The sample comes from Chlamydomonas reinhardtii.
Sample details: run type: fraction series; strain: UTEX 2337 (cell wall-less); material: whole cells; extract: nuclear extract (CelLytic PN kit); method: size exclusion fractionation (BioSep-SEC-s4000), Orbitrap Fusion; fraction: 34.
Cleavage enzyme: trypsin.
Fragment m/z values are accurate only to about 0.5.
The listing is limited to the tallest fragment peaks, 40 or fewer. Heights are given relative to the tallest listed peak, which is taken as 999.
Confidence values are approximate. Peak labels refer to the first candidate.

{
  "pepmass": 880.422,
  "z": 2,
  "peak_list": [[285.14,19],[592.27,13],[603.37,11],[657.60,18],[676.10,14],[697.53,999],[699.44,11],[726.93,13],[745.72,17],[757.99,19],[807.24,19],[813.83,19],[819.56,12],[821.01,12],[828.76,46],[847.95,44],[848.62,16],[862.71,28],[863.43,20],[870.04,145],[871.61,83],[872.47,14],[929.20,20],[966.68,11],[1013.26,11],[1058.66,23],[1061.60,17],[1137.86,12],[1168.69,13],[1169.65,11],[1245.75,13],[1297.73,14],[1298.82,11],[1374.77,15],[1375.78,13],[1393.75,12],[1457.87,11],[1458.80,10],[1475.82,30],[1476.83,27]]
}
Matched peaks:
871.61 precursor-H2O++
1475.82 y13+
1476.83 y13+ iso1
1297.73 b11+
1168.69 b10+
1169.65 b10+ iso1
1298.82 b11+ iso1
Possible sequences:
  FHTEALNELLESDNK (0.90)
Theoretical neutral mass: 1758.8424 Da | Matched intensity: 10% | Bond coverage: 3 of 14 | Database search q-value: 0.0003 | Measured neutral mass: 1758.829 Da | Residues the ladder does not order: F1-H2, T3-L10, S12-K15